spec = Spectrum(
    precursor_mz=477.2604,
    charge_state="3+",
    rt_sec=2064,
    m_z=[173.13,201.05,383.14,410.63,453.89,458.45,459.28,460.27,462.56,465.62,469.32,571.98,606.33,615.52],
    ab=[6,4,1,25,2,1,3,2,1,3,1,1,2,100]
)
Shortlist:
1. SLPTHVFC(+57.02)SILR	60%
Labelled peaks:
173.13 → a2
201.05 → b2
410.63 → y10+++
615.52 → y10++

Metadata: Sample: Trypanosoma brucei. Sample conditions: material: cell lysate; treatment: affinity pull-down with TbUMSBP2 bait; extract: high-salt eluate, SDS-PAGE gel band, tryptic digest. The peptides come from proteins digested with trypsin. Instrument used: LTQ Orbitrap. Fragmentation used: CID. MS2 resolution: low (0.5 m/z tolerance).